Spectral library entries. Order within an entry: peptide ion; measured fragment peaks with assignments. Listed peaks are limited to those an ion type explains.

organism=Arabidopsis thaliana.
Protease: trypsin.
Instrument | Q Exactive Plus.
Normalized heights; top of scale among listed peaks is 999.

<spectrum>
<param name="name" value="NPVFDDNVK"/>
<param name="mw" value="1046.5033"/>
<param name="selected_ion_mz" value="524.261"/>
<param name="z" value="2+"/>
<x>84.081 87.056 88.040 120.081 129.102 130.087 147.113 475.252 590.280 737.345 933.480</x>
<height>760 231 178 828 999 412 725 171 209 409 197</height>
<assignment>"immonium K-NH3" "a1" "immonium D" "immonium F" "y1-H2O" "y1-NH3" "y1" "y4" "y5" "y6" "y8"</assignment>
</spectrum>
Posterior probability: 0.99

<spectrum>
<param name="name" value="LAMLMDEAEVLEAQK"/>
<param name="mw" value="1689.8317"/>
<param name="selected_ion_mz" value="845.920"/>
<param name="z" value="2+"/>
<x>129.102 147.113 157.133 185.129 217.137 245.131 316.169 346.208 401.258 429.254 475.253 588.337 687.403 887.486 1016.522 1131.552 1262.594 1375.677</x>
<height>130 180 219 717 477 389 999 300 149 221 325 380 247 408 310 839 866 371</height>
<assignment>"y1-H2O" "y1" "a2" "b2" "int(ML-CO)" "int(ML)" "b3" "y3" "a4" "b4" "y4" "y5" "y6" "y8" "y9" "y10" "y11" "y12"</assignment>
</spectrum>
Posterior probability: 0.99